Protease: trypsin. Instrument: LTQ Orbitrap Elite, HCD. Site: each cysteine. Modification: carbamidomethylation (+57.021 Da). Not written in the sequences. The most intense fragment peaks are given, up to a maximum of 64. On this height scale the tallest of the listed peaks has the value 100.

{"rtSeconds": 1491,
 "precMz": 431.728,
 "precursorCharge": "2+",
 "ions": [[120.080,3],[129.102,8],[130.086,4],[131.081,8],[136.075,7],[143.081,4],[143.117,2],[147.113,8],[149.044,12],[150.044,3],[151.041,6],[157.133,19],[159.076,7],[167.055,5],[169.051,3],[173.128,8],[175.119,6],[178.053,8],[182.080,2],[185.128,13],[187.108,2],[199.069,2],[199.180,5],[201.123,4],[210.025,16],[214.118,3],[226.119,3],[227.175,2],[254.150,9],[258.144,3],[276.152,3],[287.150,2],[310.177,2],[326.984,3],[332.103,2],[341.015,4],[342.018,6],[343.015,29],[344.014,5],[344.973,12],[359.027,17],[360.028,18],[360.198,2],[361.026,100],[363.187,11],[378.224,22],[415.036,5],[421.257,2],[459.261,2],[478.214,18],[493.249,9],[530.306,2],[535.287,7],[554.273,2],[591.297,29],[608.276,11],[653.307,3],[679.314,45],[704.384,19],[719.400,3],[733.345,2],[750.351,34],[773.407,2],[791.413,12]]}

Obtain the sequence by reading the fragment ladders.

Precursor record: m/z 431.728 | charge 2+ | neutral mass 861.441 Da.

The y series is read from the C-terminus and starts from water plus a proton (19.018):
y1 147.113: +128.095 = K
y2 276.152: +129.039 = E
y3 363.187: +87.035 = S
y4 478.214: +115.027 = D
y5 591.297: +113.083 = L/I
y6 704.384: +113.087 = L/I
y7 791.413: +87.029 = S
The last y ion falls 71.04 short of MH+, which corresponds to A

The match is ASLLDSEK (calculated mass 861.444 Da). The mass differences alone cannot distinguish L from I.

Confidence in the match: 0.99
Peak assignments:
y1-H2O+ 129.102
y1-NH3+ 130.086
a2+ 131.081
y1+ 147.113
b2+ 159.076
b3-H2O+ 254.150
y2-H2O+ 258.144
y2+ 276.152
y5-H2O++ 287.150
y3+ 363.187
y4+ 478.214
y5+ 591.297
y6+ 704.384
y7-H2O+ 773.407
y7+ 791.413